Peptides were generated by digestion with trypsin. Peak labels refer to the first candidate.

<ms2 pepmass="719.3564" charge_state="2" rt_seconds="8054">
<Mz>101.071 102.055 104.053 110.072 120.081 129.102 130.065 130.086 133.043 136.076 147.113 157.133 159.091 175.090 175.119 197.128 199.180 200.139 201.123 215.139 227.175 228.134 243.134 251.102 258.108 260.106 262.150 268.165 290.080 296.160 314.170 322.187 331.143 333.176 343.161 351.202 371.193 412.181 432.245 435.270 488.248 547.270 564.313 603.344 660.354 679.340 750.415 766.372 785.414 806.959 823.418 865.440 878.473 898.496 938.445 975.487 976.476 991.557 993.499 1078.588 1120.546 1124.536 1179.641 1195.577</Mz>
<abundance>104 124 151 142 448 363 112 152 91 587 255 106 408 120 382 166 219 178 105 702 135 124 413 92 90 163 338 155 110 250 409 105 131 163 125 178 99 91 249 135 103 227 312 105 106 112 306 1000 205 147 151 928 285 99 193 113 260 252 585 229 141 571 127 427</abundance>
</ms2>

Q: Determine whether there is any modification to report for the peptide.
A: No, there is none to report.

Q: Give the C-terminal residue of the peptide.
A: It is arginine (R).

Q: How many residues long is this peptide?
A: 12 amino acid residues.

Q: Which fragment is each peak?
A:
mz,ion
101.071,immonium Q
102.055,a1
104.053,immonium M
120.081,immonium F
175.119,y1
200.139,QV-CO internal
215.139,a2
228.134,QV internal
243.134,b2
260.106,MQ internal
296.160,b3-H2O
314.170,b3
322.187,y2
331.143,AMQ internal
435.270,y3
488.248,y8-H2O++
564.313,y4
679.340,y5
766.372,y6
865.440,y7
975.487,y8-H2O
976.476,y8-NH3
993.499,y8
1124.536,y9
1195.577,y10

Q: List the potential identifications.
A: ELAMQVSDELFR, 0.99

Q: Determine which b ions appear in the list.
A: b2 and b3.

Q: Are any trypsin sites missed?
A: Missed cleavages: none.

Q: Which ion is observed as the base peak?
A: The ion observed at m/z 766.372 is y6. It represents the last 6 residues (SDELFR), charge 1+.